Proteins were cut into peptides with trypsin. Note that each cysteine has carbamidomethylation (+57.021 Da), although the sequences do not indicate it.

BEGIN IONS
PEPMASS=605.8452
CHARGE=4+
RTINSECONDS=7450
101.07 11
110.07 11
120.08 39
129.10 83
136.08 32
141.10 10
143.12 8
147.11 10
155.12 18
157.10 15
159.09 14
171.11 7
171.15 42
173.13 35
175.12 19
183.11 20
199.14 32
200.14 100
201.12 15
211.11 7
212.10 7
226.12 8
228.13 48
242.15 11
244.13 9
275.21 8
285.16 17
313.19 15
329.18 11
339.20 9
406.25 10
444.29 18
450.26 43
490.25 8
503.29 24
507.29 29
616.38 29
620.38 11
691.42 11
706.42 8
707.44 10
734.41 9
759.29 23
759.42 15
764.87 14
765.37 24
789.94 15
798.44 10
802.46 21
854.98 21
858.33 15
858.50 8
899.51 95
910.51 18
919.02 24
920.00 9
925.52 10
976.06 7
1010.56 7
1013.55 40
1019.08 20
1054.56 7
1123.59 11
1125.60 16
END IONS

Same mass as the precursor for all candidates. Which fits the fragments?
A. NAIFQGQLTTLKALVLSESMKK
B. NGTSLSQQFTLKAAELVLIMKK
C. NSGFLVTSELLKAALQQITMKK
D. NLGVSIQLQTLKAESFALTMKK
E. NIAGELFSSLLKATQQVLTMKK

D, which is NLGVSIQLQTLKAESFALTMKK.

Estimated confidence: very high, 99%
Peak annotations:
101.07 immonium Q
120.08 immonium F
129.10 y1-H2O
147.11 y1
200.14 a2
211.11 b2-NH3
226.12 internal GVS-H2O
228.13 b2
244.13 internal GVS
275.21 y2
285.16 b3
329.18 internal SIQ
406.25 y3
620.38 y5
691.42 y6
734.41 y13²⁺
789.94 y14-NH3²⁺
798.44 y14²⁺
854.98 y15²⁺
910.51 y16-NH3²⁺
919.02 y16²⁺
925.52 y8
1010.56 y18-NH3²⁺
1019.08 y18²⁺
1054.56 y9
1125.60 y10